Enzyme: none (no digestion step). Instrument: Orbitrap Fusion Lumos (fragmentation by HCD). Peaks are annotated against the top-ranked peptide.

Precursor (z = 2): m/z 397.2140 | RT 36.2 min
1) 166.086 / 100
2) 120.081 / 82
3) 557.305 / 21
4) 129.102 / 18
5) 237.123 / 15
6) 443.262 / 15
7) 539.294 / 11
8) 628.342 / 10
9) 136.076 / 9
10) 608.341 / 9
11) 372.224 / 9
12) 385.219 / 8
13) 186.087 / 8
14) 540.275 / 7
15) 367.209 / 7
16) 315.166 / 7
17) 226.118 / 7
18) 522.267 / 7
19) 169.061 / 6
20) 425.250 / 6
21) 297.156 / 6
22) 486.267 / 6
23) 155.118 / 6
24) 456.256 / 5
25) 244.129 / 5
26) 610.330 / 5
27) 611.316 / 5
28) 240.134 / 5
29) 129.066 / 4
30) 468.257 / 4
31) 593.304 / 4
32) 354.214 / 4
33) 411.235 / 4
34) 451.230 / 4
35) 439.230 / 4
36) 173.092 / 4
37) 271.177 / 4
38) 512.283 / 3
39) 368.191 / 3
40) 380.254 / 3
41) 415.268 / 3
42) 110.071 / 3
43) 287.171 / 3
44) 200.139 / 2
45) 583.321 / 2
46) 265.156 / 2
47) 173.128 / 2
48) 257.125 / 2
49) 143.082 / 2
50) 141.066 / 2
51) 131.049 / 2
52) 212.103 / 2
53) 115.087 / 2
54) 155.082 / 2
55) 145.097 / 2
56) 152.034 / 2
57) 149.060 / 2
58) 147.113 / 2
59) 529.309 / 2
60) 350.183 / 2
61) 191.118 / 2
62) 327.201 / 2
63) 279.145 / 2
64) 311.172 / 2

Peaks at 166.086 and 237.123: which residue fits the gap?
It works out to 71.037, which fits alanine (A) (residue mass 71.037).

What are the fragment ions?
{"y1": 166.086, "y2": 237.123, "y6": 608.341, "b2": 186.087, "b4": 385.219, "b5": 486.267, "b6": 557.305, "b7": 628.342, "b2-NH3": 169.061, "b3-NH3": 297.156, "b4-H2O": 367.209, "b4-NH3": 368.191, "b5-H2O": 468.257, "b6-H2O": 539.294, "b6-NH3": 540.275, "b7-H2O": 610.330, "b7-NH3": 611.316, "a6": 529.309, "int AA-CO": 115.087, "int AA": 143.082, "int AT-CO": 145.097, "int AT-H2O": 155.082, "int AT": 173.092, "int KA": 200.139, "int ATA-H2O": 226.118, "int ATA": 244.129, "int ATAA": 315.166, "int KATA": 372.224, "imm F": 120.081}

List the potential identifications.
GQKATAAF (firm, 99%)

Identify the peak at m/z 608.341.
For m/z 608.341, the assignment is y6: the last 6 residues (KATAAF), charge 1+.

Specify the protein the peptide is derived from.
Tumor protein D53 (TPD52L1, Q16890), residues 107 to 114.

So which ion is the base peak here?
Peak at m/z 166.086, assigned y1: the last residue (F), charge 1+.